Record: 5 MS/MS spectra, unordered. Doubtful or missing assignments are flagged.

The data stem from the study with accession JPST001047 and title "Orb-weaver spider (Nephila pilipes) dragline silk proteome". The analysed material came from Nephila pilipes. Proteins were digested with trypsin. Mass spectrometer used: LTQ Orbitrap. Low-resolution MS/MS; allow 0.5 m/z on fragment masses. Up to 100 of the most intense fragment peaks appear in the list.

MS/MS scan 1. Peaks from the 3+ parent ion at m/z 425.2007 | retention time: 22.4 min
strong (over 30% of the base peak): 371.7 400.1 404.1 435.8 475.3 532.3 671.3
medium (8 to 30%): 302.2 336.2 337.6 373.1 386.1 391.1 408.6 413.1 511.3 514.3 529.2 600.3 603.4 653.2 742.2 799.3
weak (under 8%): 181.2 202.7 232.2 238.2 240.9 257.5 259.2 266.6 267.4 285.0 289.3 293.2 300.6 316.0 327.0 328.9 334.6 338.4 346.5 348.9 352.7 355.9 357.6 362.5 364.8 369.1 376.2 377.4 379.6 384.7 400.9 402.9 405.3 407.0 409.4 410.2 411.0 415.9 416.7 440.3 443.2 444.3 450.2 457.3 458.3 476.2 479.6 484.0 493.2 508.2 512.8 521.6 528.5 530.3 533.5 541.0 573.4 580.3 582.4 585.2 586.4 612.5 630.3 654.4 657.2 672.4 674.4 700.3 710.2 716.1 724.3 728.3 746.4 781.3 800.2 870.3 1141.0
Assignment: GGGSGAAAAAAGADGGR (0.99)
Theoretical neutral mass: 1272.5807 Da
Matched intensity: 81%
Bond coverage: 12 of 16
Measured neutral mass: 1272.580 Da
Specificity: one end was not made by the enzyme
Marked peaks: y2 = 232.2, y3 = 289.3, y4 = 404.1, y5 = 475.3, y5^2+ = 238.2, y6 = 532.3, y7 = 603.4, y7^2+ = 302.2, y8 = 674.4, y8^2+ = 337.6, y9^2+ = 373.1, y10^2+ = 408.6, y11^2+ = 444.3, y13^2+ = 508.2, y15^2+ = 580.3, b8 = 529.2, b9 = 600.3, b10 = 671.3, b10^2+ = 336.2, b11 = 742.2, b11^2+ = 371.7, b12 = 799.3, b12^2+ = 400.1, b13^2+ = 435.8, b14^2+ = 493.2, y4-H2O = 386.1, y5-H2O = 457.3, y6-H2O = 514.3, y7-H2O = 585.2, b6-H2O = 369.1, b7-H2O = 440.3, b8-H2O = 511.3, b10-H2O = 653.2, b11-H2O = 724.3, b12-H2O^2+ = 391.1, y4 M+1 = 405.3, y5 M+1 = 476.2, b8 M+1 = 530.3, y6 M+1 = 533.5, b10-H2O M+1 = 654.4, b10 M+1 = 672.4, b12 M+1 = 800.2

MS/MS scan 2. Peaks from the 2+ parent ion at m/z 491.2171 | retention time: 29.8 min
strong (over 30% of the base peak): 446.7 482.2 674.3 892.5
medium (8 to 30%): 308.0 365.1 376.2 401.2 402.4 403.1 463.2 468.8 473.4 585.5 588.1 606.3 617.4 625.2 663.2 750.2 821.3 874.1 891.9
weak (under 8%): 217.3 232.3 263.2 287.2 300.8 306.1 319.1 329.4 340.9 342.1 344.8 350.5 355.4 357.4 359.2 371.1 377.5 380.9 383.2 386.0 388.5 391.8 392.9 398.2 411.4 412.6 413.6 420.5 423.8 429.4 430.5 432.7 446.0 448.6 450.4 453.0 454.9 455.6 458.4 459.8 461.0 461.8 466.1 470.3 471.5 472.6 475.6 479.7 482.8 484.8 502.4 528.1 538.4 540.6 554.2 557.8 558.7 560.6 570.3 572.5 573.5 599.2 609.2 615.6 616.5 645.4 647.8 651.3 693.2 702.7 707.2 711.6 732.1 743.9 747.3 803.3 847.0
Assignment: SGYGPGSGSAAA (0.99)
Theoretical neutral mass: 980.4199 Da
Matched intensity: 45%
Bond coverage: 8 of 11
Measured neutral mass: 980.420 Da
Specificity: one end was not made by the enzyme
Marked peaks: y4 = 319.1, y5 = 376.2, y6 = 463.2, y8 = 617.4, y9 = 674.3, b3 = 308.0, b4 = 365.1, b7 = 606.3, b8 = 663.2, b9 = 750.2, b10 = 821.3, b11 = 892.5, b10-H2O = 803.3, precursor-H2O^2+ = 482.2

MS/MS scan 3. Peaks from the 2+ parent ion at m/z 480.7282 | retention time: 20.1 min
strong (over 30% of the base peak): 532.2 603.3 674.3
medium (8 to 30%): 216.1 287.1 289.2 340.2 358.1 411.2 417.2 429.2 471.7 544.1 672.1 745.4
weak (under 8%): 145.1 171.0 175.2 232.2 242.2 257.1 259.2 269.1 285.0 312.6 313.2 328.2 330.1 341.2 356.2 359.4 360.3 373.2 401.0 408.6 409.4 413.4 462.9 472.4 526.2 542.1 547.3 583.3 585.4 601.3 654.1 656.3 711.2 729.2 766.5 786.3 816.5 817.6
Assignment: SGAAAGAGEGGR (0.70)
Measured neutral mass: 959.442 Da
Marked peaks: y2 = 232.2, y3 = 289.2, y7 = 603.3, y8 = 674.3, y9 = 745.4, y9^2+ = 373.2, b3 = 216.1, b4 = 287.1, b5 = 358.1, b11 = 786.3, y7-H2O = 585.4, b4-H2O = 269.1, b5-H2O = 340.2, b8-NH3 = 526.2, a4 = 259.2, precursor-H2O^2+ = 471.7

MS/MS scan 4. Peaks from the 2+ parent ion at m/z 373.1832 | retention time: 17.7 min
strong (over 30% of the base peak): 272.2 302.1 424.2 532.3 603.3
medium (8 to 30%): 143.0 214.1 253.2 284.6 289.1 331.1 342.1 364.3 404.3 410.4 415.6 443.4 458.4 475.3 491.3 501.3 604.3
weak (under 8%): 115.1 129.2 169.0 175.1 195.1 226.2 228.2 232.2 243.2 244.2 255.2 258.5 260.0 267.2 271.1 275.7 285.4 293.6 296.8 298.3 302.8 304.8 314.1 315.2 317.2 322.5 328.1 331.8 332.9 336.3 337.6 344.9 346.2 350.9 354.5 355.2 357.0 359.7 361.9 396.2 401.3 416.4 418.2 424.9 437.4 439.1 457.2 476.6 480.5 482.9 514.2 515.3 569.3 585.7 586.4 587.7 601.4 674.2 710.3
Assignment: AAAGADGGR (0.99)
Theoretical neutral mass: 744.3515 Da
Matched intensity: 49%
Bond coverage: 7 of 8
Measured neutral mass: 744.352 Da
Specificity: one end was not made by the enzyme
Marked peaks: y2 = 232.2, y3 = 289.1, y4 = 404.3, y5 = 475.3, y6 = 532.3, y7 = 603.3, y7^2+ = 302.1, y8^2+ = 337.6, b2 = 143.0, b3 = 214.1, b5 = 342.1, y6-NH3 = 515.3, b4-H2O = 253.2, b6-H2O = 439.1, a2 = 115.1, precursor-H2O^2+ = 364.3, y7 M+1 = 604.3

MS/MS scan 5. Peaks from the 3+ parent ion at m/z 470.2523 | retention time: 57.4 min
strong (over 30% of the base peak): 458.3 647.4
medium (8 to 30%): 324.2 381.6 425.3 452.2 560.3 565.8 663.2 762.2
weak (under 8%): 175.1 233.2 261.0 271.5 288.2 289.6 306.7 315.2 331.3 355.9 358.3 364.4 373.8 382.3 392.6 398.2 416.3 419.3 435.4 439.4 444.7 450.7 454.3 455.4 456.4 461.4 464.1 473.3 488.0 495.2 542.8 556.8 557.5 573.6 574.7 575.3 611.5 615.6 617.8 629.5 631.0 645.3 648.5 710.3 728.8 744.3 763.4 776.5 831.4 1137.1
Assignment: IFSDSLVSSGQIR (0.99)
Theoretical neutral mass: 1407.7358 Da
Matched intensity: 43%
Bond coverage: 8 of 12
Measured neutral mass: 1407.735 Da
Specificity: one end was not made by the enzyme
Marked peaks: y2 = 288.2, y3 = 416.3, y4 = 473.3, y5 = 560.3, y6 = 647.4, y6^2+ = 324.2, y7^2+ = 373.8, y11^2+ = 574.7, b6 = 663.2, b7^2+ = 381.6, b8^2+ = 425.3, b12^2+ = 617.8, y6-H2O^2+ = 315.2, y11-H2O^2+ = 565.8, b6-H2O = 645.3, b8-H2O = 831.4, a2 = 233.2